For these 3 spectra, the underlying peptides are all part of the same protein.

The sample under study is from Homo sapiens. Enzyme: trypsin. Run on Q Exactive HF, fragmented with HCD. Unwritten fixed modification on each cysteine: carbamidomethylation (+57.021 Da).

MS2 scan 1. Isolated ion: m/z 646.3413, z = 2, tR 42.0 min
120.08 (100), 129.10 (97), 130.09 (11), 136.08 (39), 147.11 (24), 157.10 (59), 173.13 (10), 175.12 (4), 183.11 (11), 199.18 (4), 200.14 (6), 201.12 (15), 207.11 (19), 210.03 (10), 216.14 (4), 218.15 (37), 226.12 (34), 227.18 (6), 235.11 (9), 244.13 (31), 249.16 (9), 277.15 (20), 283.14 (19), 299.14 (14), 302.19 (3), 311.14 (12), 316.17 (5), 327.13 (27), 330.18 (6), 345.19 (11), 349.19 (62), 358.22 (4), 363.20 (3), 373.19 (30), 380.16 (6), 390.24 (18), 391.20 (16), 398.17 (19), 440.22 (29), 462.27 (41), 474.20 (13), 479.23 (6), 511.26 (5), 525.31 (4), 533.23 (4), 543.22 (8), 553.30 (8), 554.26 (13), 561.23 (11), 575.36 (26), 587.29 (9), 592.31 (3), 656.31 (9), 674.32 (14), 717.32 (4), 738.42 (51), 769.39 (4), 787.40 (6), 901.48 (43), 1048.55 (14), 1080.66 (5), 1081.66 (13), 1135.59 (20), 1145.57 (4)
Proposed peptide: [+43.0058]-LSFYYLIMAK
How sure: 0.90
Lower-ranked matches: n/a
Ions assigned:
- 120.08: imm. F
- 129.10: a1+
- 349.19: y3+
- 157.10: b1+
- 738.42: y6+
- 901.48: y7+
- 462.27: y4+
- 136.08: imm. Y
- 218.15: y2+
- 226.12: b2-H2O+
- 244.13: b2+
- 373.19: b3-H2O+
- 440.22: int(YYL)
- 327.13: int(YY)
- 575.36: y5+
- 147.11: y1+
- 1135.59: y9+
- 277.15: int(YL)
- 398.17: int(SFY)
- 207.11: int(SF-CO)
- 283.14: int(FY-CO)
- 390.24: int(YLI)
- 391.20: b3+
- 201.12: y2-NH3+
- 1048.55: y8+
- 299.14: int(YY-CO)
- 474.20: int(FYY)
- 554.26: b4+
- 311.14: int(FY)
- 130.09: y1-NH3+
- 561.23: int(SFYY)
- 235.11: int(SF)
- 587.29: int(FYYL)
- 249.16: int(YL-CO)
- 553.30: int(YYLI)
- 380.16: int(SFY-H2O)
- 200.14: y2-H2O+
- 227.18: int(LI)
- 316.17: int(IMA)
- 216.14: a2+
- 717.32: b5+
- 199.18: int(LI-CO)
- 1145.57: b9+
- 363.20: a3+

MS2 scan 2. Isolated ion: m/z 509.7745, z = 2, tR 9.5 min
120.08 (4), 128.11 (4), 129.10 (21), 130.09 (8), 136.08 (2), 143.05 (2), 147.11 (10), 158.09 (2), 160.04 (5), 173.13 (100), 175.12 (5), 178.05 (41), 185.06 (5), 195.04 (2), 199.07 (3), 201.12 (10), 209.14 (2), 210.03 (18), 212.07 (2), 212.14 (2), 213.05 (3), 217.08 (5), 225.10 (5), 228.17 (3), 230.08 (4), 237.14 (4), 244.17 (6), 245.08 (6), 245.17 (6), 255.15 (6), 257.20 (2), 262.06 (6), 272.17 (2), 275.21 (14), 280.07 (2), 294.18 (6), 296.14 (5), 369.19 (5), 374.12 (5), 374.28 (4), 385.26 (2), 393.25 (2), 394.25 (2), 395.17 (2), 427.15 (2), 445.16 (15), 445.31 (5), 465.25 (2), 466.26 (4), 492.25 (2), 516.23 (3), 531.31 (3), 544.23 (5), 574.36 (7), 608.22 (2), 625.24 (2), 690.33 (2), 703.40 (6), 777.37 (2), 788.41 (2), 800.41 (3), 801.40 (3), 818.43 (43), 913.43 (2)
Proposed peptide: SLN[+0.9840]EEAVKK
How sure: 0.99
Lower-ranked matches: n/a
Ions assigned:
- 173.13: a2+
- 818.43: y7+
- 129.10: y1-H2O+
- 445.16: int(N[+0.9840]EEA)
- 275.21: y2+
- 147.11: y1+
- 201.12: b2+
- 130.09: y1-NH3+
- 574.36: y5+
- 703.40: y6+
- 245.08: int(N[+0.9840]E)
- 445.31: y4+
- 374.12: int(N[+0.9840]EE)
- 217.08: int(N[+0.9840]E-CO)
- 466.26: y8++
- 374.28: y3+
- 228.17: int(VK)
- 801.40: y7-NH3+
- 800.41: y7-H2O+
- 257.20: y2-H2O+

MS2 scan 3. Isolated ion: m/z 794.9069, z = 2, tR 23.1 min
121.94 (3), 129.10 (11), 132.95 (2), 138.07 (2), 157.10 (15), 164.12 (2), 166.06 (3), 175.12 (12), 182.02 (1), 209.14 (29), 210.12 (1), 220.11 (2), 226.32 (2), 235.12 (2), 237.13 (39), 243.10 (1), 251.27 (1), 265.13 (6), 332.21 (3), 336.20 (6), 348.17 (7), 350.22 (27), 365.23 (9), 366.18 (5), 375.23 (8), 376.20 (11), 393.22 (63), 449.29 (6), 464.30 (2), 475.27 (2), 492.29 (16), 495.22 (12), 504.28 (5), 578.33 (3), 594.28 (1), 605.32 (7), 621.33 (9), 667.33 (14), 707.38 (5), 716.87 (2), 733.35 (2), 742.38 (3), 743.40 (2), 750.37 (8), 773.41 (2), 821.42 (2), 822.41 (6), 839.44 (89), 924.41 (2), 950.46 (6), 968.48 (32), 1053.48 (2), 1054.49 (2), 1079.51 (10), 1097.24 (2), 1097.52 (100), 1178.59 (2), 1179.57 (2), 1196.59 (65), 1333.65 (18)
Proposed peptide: [+43.0058]-LVHVEEPHTETVR
How sure: 0.90
Lower-ranked matches: n/a
Ions assigned:
- 1097.52: y9+
- 839.44: y7+
- 1196.59: y10+
- 393.22: b3+
- 237.13: int(VH)
- 968.48: y8+
- 209.14: int(VH-CO)
- 1333.65: y11+
- 492.29: b4+
- 157.10: b1+
- 667.33: y11++
- 495.22: int(HVEE)
- 175.12: y1+
- 129.10: a1+
- 1079.51: y9-H2O+
- 621.33: b5+
- 365.23: a3+
- 375.23: y3+
- 750.37: b6+
- 605.32: y5+
- 348.17: int(HVE-H2O)
- 950.46: y8-H2O+
- 336.20: int(VHV)
- 822.41: y7-NH3+
- 366.18: int(HVE)
- 504.28: y4+
- 742.38: y6+
- 1179.57: y10-NH3+
- 464.30: a4+
- 235.12: int(PH)
- 716.87: y12++
- 821.42: y7-H2O+
- 1178.59: y10-H2O+

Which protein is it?
Alpha-2-macroglobulin (A2M, P01023).

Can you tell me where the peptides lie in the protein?
LSFYYLIMAK (493-502), LVHVEEPHTETVR (720-732), SLNEEAVKK (1169-1177).

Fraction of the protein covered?
The coverage comes to 32 of 1474 residues, or 2%.